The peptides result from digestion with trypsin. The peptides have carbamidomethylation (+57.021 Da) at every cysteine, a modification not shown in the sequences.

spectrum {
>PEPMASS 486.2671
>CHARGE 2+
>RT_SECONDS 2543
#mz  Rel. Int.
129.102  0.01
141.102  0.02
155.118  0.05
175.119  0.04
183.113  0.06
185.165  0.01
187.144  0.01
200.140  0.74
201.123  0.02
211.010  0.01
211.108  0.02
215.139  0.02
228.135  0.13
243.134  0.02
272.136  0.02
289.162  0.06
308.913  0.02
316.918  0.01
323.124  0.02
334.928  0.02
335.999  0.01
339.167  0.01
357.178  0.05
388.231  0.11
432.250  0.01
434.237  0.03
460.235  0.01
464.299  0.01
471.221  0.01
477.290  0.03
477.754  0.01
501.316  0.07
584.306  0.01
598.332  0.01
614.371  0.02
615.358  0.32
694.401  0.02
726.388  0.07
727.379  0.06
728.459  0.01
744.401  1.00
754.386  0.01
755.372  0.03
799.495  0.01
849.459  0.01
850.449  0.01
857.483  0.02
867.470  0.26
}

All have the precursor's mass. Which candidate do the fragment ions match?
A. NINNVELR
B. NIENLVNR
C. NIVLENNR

B, peptide NIENLVNR.

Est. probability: 99%
What each peak is: y1 = 175.119, a2 = 200.140, b2-NH3 = 211.108, int(IE-CO) = 215.139, b2 = 228.135, int(IE) = 243.134, y2-NH3 = 272.136, y2 = 289.162, b3-H2O = 339.167, b3 = 357.178, y3 = 388.231, b4 = 471.221, precursor-NH3++ = 477.754, y4 = 501.316, b5 = 584.306, y5-NH3 = 598.332, y5 = 615.358, y6-H2O = 726.388, y6-NH3 = 727.379, y6 = 744.401, y7 = 857.483